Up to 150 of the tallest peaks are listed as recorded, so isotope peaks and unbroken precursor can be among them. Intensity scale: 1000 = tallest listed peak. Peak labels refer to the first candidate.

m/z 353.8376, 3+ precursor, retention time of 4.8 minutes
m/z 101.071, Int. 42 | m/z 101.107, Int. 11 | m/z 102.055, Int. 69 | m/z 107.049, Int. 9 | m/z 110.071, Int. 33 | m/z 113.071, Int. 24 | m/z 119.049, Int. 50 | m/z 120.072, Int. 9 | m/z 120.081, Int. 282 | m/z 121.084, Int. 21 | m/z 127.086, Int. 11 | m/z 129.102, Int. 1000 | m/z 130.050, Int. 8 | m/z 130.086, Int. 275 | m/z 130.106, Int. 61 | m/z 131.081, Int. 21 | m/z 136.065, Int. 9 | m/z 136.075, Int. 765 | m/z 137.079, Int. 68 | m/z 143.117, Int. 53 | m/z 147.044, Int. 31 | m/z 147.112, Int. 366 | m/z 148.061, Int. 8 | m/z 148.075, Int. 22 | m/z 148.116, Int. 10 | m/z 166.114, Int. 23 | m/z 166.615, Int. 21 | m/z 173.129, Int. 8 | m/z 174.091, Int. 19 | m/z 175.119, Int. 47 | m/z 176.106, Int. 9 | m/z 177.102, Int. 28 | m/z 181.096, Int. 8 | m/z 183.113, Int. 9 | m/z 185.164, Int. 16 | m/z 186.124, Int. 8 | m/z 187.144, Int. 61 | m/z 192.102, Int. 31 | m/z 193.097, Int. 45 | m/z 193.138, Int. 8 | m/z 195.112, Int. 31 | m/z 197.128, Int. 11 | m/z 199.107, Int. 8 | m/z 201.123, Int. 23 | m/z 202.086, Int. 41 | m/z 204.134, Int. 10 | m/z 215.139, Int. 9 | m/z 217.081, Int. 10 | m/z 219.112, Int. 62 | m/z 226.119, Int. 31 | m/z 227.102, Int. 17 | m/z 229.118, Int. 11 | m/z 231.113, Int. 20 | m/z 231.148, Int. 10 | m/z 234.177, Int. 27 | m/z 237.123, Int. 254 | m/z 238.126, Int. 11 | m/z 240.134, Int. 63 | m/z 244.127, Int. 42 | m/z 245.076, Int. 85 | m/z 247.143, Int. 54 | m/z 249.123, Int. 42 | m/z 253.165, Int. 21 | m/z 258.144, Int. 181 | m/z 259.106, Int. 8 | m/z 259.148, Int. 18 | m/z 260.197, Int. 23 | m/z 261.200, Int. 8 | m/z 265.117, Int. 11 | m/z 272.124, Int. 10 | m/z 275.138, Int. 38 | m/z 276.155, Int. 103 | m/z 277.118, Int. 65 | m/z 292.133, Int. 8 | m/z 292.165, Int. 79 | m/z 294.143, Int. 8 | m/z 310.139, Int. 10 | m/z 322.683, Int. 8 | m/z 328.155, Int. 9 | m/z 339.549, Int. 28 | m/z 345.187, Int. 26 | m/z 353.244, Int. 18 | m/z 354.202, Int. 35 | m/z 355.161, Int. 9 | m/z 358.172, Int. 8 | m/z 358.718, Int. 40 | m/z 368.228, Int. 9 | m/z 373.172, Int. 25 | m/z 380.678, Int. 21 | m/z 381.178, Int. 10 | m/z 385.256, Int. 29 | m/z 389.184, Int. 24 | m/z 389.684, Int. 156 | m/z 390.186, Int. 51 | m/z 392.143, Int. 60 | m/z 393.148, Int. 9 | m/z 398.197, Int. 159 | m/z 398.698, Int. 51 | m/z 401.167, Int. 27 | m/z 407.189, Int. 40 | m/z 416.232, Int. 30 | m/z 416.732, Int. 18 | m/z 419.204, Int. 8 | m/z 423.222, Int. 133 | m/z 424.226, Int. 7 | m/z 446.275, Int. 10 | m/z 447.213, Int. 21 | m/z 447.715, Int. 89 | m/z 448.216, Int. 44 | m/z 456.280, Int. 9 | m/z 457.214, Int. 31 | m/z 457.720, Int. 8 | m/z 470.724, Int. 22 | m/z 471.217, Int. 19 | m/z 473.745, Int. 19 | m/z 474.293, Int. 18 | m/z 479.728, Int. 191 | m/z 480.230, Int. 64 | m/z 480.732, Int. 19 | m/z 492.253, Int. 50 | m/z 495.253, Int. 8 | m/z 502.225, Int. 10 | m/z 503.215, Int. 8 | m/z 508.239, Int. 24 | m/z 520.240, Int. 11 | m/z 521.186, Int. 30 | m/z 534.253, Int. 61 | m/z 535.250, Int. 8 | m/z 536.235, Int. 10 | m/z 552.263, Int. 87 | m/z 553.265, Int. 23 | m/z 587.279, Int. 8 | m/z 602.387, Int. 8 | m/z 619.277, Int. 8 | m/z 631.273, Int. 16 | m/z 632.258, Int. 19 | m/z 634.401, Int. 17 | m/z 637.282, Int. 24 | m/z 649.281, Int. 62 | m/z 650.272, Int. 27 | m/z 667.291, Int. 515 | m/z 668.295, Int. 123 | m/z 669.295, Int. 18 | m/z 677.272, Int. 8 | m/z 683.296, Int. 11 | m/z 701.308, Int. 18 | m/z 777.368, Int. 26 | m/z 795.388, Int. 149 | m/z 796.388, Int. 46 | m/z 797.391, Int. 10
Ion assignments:
| m/z | ion |
|---|---|
| 101.107 | immonium K |
| 102.055 | immonium E |
| 120.081 | immonium F |
| 121.084 | immonium F isotope |
| 129.102 | y1-18 |
| 130.086 | y1-17 |
| 130.106 | y1-18 isotope |
| 136.075 | immonium Y |
| 137.079 | immonium Y isotope |
| 147.112 | y1 |
| 148.116 | y1 isotope |
| 217.081 | internal DE-28 |
| 237.123 | a2 |
| 238.126 | a2 isotope |
| 244.127 | internal KD |
| 245.076 | internal DE |
| 249.123 | internal EF-28 |
| 258.144 | y2-18 |
| 259.106 | internal EF-18 |
| 259.148 | y2-18 isotope |
| 265.117 | b2 |
| 276.155 | y2 |
| 277.118 | internal EF |
| 292.165 | internal YK |
| 310.139 | b5-18^2 |
| 355.161 | internal KDE-18 |
| 373.172 | internal KDE |
| 389.684 | y6-17^2 |
| 390.186 | y6-17^2 isotope |
| 392.143 | internal DEF |
| 393.148 | internal DEF isotope |
| 398.197 | y6^2 |
| 398.698 | y6^2 isotope |
| 407.189 | internal YKD |
| 423.222 | y3 |
| 424.226 | y3 isotope |
| 470.724 | y7-18^2 |
| 471.217 | y7-17^2 |
| 479.728 | y7^2 |
| 480.230 | y7^2 isotope |
| 480.732 | y7^2 2nd isotope |
| 508.239 | b4 |
| 520.240 | internal KDEF |
| 521.186 | internal DEFE |
| 534.253 | y4-18 |
| 536.235 | internal YKDE |
| 552.263 | y4 |
| 553.265 | y4 isotope |
| 619.277 | b5-18 |
| 637.282 | b5 |
| 649.281 | y5-18 |
| 650.272 | y5-17 |
| 667.291 | y5 |
| 668.295 | y5 isotope |
| 669.295 | y5 2nd isotope |
| 795.388 | y6 |
| 796.388 | y6 isotope |
| 797.391 | y6 2nd isotope |
Call: TYKDEFEK
Probability: 99%
Runners-up: -
Mods: none
Formula: C48H70N10O17
Precursor error: -1.0 ppm
Share of listed intensity explained: 75%
Bond coverage: 7 of 7
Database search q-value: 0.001
Order not shown by the fragments: none

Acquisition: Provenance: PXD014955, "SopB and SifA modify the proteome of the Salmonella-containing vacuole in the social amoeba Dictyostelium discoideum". Species in the dataset: Dictyostelium discoideum and Salmonella enterica subsp. enterica serovar Typhimurium str. 14028S. Recorded for this sample: fraction: gel slice 6. Digestion protease: trypsin. Acquisition: HCD on Q Exactive.